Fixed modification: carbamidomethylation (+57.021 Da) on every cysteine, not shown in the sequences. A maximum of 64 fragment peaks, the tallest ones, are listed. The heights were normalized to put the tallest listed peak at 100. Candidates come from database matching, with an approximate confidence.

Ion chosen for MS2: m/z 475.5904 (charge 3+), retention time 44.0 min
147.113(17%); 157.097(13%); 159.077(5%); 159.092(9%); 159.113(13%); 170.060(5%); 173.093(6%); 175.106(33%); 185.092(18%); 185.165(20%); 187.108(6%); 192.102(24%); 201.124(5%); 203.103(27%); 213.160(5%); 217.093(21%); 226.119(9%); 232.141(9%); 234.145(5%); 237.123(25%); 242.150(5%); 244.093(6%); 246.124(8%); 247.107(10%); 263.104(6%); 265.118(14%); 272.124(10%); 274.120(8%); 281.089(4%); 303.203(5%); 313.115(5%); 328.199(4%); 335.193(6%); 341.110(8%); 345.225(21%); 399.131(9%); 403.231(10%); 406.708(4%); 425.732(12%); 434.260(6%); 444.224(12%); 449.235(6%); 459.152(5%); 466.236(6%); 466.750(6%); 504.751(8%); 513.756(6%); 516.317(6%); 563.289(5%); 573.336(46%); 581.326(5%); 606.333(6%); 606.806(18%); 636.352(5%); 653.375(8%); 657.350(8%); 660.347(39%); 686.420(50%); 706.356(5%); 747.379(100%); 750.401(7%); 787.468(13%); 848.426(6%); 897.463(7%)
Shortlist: {"VLSVEGPHVTCVK": "very likely, 90%"}
Elemental formula: C62H105N17O19S
Theoretical neutral mass: 1423.7493 Da
Mass error: +0.0 ppm
Observed mass: 1423.749 Da
Stretches of unproven order: V1-L2, G6-H8, V9-V12
Interpreted peaks: {"147.11": "y1", "185.17": "a2", "213.16": "b2", "449.24": "y8^2+", "504.75": "y9-H2O^2+", "513.76": "y9^2+", "563.29": "y10^2+", "606.33": "y5", "606.81": "y11^2+", "897.46": "y8"}
Probably co-isolated: YTIGLGQAK, 2+, precursor 475.77. Ions: b2 265.12, y4 403.23, y5 516.32, y6 573.34, y7 686.42, y8 787.47

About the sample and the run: The sample was sourced from Bos taurus. Experimental condition: material: testes parenchyma. Proteolysis was carried out with trypsin. Data were collected with HCD fragmentation on Q Exactive.